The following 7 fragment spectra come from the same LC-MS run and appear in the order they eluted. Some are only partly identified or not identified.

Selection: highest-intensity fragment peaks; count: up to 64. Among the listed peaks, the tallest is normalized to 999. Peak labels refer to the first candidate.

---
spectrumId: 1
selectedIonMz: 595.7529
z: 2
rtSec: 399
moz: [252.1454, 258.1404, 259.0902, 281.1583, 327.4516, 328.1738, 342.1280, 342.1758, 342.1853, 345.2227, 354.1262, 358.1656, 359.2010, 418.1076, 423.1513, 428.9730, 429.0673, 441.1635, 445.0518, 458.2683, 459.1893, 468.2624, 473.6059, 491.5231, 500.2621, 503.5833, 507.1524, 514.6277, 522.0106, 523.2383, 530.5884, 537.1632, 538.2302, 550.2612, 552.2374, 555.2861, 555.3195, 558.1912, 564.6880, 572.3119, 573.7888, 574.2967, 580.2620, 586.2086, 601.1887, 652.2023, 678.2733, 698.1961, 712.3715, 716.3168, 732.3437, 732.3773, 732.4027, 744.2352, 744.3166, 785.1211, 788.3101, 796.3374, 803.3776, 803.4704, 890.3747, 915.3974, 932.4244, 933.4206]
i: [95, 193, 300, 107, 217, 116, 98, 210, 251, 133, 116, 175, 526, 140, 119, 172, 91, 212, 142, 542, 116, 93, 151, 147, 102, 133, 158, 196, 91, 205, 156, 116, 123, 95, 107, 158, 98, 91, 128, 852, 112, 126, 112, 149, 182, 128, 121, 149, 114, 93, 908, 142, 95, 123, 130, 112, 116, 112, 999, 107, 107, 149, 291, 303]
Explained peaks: 359.2010 (y(3) +PSR); 458.2683 (y(4) +V); 572.3119 (y(5) +N); 732.3437 (y(6) +C(+57.02)); 803.3776 (y(7) +A); 932.4244 (y(8) +E); 259.0902 (b(2) +EE); 342.1758 (y(3)-NH3); 555.2861 (y(5)-NH3); 358.1656 (y(6)-NH3^2); 915.3974 (y(8)-NH3); 441.1635 (b(4)-H2O); 601.1887 (b(5)-H2O); 933.4206 (y(8) 13C)
First choice: EEEAC(+57.02)NVPSR (confidence 99%)
Formula: C46H75N15O20S

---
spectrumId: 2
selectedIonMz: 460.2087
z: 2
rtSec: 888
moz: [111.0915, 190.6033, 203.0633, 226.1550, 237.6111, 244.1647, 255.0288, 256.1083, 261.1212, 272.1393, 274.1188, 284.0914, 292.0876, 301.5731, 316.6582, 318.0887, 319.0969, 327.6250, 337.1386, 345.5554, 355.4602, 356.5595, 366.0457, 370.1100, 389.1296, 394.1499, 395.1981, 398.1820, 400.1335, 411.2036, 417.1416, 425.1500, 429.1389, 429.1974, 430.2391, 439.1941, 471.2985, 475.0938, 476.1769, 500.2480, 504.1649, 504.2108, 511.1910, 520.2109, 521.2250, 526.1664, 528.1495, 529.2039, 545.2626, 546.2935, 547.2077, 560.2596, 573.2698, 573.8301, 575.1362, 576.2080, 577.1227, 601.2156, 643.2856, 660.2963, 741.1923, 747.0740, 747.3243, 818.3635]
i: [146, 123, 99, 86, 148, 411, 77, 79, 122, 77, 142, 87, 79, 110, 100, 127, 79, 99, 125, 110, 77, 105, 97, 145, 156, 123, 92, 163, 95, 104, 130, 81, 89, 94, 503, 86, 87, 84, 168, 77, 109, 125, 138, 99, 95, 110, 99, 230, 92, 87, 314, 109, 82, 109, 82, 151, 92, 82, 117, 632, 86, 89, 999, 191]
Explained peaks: 244.1647 (y(2) +PK); 430.2391 (y(3) +W); 545.2626 (y(4) +D); 660.2963 (y(5) +D); 747.3243 (y(6) +S); 818.3635 (y(7) +A); 226.1550 (y(2)-H2O); 318.0887 (internal SDD); 389.1296 (internal ASDD)
First choice: TASDDWPK (confidence 99%)
Formula: C40H58N10O15

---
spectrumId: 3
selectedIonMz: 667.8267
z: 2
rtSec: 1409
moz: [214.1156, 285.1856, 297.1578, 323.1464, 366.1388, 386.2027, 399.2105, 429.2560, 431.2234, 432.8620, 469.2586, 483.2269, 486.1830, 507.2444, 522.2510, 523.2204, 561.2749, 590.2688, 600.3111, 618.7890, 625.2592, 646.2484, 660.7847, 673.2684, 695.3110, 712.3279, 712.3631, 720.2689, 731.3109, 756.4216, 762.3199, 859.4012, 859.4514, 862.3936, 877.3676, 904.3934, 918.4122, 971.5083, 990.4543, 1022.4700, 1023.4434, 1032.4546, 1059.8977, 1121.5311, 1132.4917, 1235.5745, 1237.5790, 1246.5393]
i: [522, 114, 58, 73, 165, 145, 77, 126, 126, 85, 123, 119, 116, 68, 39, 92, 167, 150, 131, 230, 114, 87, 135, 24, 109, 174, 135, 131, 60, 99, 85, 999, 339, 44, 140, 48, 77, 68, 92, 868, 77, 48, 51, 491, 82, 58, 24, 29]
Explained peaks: 469.2586 (y(5)); 712.3279 (y(7) +NE); 859.4012 (y(8) +F); 1022.4700 (y(9) +Y); 1121.5311 (y(10) +V); 561.2749 (y(10)^2); 1235.5745 (y(11) +N); 214.1156 (b(2) +VN); 695.3110 (y(7)-NH3); 323.1464 (internal AHGG)
First choice: VNVYFNEAHGGK (confidence 99%)
Formula: C60H87N17O18

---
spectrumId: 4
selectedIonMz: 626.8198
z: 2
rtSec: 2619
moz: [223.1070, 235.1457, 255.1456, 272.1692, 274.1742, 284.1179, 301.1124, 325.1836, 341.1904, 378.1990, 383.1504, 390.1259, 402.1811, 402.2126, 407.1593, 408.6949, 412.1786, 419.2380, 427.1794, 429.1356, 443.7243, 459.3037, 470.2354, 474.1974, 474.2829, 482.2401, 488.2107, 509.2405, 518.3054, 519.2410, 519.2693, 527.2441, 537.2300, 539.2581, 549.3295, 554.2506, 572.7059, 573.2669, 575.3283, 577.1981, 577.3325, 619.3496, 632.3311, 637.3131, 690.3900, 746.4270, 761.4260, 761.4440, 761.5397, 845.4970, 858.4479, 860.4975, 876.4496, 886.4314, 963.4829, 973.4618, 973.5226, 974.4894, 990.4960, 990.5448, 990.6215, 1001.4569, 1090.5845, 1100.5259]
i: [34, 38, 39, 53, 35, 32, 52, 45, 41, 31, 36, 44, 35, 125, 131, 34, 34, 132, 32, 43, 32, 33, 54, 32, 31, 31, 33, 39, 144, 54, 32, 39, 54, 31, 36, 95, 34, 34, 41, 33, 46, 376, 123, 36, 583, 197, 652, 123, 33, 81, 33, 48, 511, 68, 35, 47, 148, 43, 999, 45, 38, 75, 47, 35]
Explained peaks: 518.3054 (y(5)); 761.4260 (y(8) +SGV); 876.4496 (y(9) +D); 990.4960 (b(10)); 858.4479 (y(9)-H2O); 973.4618 (b(10)-NH3)
First choice: GRYDSGVAIAML (confidence 75%)

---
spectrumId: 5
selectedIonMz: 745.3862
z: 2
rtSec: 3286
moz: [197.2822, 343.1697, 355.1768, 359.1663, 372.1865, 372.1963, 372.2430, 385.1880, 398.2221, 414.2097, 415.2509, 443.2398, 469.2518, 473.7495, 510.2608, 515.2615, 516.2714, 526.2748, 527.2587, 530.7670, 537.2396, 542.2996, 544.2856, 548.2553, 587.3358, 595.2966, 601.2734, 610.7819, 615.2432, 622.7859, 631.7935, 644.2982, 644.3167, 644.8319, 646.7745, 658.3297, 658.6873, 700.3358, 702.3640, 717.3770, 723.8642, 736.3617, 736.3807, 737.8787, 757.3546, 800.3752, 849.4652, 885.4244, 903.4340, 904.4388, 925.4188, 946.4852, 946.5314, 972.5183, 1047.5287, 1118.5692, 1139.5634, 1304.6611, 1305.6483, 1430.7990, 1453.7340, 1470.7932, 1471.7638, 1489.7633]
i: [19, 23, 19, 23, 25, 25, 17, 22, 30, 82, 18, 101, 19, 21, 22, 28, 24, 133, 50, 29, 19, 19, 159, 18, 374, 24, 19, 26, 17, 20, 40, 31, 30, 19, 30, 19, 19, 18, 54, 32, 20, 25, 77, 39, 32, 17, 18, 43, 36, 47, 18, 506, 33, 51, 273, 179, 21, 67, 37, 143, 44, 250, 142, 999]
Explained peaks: 587.3358 (y(5)); 702.3640 (y(6) +D); 946.4852 (y(8) +PF); 473.7495 (y(8)^2); 1047.5287 (y(9) +T); 1118.5692 (y(10) +A); 1304.6611 (y(11) +W); 372.1963 (b(3) +GKW); 443.2398 (b(4) +A); 544.2856 (b(5) +T); 903.4340 (b(8) +PFD); 343.1697 (y(6)-NH3^2); 515.2615 (y(9)-H2O^2); 644.3167 (y(11)-NH3^2); 355.1768 (b(3)-NH3); 526.2748 (b(5)-H2O); 527.2587 (b(5)-NH3); 885.4244 (b(8)-H2O); 736.3807 (precursor-H2O^2); 1489.7633 (precursor)
First choice: GKWATPFDPELTK (confidence 99%)
Formula: C70H104N16O20

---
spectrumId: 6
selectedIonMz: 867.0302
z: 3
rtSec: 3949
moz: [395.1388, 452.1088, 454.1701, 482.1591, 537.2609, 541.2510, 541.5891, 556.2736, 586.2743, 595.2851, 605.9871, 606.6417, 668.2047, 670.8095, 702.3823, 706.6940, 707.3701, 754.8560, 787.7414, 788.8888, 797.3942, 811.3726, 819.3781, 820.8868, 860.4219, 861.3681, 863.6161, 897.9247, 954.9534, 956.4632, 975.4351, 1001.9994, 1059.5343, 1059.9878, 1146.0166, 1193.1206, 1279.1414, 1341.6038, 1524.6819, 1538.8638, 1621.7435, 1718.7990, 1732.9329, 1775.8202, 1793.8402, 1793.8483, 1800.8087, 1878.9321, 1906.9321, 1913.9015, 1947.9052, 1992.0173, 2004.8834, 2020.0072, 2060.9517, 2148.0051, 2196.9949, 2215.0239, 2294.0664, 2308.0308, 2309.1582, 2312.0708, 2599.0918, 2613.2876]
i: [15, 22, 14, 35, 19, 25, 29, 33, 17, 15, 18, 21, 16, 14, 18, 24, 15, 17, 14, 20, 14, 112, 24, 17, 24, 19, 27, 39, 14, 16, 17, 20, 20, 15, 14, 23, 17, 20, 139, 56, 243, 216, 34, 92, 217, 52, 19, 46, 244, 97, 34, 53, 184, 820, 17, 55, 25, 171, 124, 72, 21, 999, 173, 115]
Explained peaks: 702.3823 (y(6)); 754.8560 (y(13)^2); 819.3781 (y(14)^2 +E); 1800.8087 (y(15) +Y); 1913.9015 (y(16) +L); 2060.9517 (y(17) +F); 2148.0051 (y(18) +S); 2308.0308 (y(19) +C(+57.02)); 452.1088 (b(3) +C(+57.02)MC(+57.02)); 556.2736 (y(5)-H2O); 1146.0166 (y(19)-NH3^2); 668.2047 (b(5)-H2O); 861.3681 (precursor-NH3^3); 2599.0918 (precursor)
First choice: C(+57.02)MC(+57.02)SFLYEGLAC(+57.02)QNYKPDNTK (confidence 90%)
Formula: C110H167N29O36S4

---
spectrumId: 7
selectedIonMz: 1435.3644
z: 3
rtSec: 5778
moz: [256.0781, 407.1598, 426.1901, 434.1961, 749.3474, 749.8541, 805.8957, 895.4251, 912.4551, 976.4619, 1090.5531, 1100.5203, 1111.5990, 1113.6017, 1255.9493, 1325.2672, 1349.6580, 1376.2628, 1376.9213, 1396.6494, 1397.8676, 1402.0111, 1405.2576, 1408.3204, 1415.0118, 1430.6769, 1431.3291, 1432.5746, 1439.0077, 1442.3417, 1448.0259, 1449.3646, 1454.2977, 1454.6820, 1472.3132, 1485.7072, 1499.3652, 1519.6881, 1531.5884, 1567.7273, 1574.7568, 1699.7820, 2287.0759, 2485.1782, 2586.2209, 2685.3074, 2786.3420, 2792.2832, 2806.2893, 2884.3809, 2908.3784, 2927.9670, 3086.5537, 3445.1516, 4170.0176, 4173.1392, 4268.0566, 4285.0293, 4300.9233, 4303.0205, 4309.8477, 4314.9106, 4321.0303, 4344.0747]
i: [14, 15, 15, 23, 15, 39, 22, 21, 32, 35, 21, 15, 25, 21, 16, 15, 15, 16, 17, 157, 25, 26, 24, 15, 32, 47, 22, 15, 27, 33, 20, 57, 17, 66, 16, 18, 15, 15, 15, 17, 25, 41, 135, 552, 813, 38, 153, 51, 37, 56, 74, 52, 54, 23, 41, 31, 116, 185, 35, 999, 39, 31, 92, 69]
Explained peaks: 1396.6494 (y(12)); 749.3474 (y(13)^2 +T); 805.8957 (y(14)^2 +L); 2287.0759 (y(20)); 2485.1782 (y(22) +PT); 2586.2209 (y(23) +T); 2685.3074 (y(24) +V); 2786.3420 (y(25) +T); 912.4551 (b(8)); 2908.3784 (b(26)); 895.4251 (b(8)-NH3); 1454.6820 (b(13)-CH4SO)
First choice: ATTFNYLTSC(+57.02)IM(+15.99)VTVTPTPSLDYTLTPLSGDQYTSC(+57.02)LR (confidence 60%)

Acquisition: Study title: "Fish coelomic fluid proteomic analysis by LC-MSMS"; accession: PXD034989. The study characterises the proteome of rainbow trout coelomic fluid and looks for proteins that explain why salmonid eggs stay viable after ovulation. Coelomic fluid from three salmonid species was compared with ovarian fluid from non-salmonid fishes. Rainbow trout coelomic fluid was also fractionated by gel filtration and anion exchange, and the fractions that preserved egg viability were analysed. Proteins were digested with trypsin. What were the spectra measured on? timsTOF Pro.